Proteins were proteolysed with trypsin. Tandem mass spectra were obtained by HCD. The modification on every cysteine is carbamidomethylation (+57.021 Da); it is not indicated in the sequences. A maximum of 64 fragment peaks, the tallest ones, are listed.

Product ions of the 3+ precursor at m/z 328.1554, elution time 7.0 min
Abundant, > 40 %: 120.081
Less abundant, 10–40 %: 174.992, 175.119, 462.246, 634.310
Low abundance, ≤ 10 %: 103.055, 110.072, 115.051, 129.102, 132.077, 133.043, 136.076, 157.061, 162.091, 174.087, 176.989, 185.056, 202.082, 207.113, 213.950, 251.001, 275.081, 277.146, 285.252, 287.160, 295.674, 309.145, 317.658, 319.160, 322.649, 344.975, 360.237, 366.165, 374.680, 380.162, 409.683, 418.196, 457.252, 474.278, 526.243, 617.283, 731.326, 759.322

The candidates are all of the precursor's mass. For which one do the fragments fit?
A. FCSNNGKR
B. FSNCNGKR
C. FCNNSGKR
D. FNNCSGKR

Option B: FSNCNGKR. Matched b and y ions: 4 for A, 7 for B, 3 for C and 3 for D.

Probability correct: 99%
Fragment annotation: 175.119: y1 | 360.237: y3 | 474.278: y4 | 634.310: y5 | 317.658: y5^2 | 374.680: y6^2 | 418.196: y7^2 | 457.252: y4-NH3 | 617.283: y5-NH3 | 309.145: y5-NH3^2 | 731.326: y6-NH3 | 366.165: y6-NH3^2 | 409.683: y7-NH3^2 | 207.113: a2 | 174.087: int. SN-CO | 202.082: int. SN | 275.081: int. NC | 120.081: F immonium | 133.043: C(cam) immonium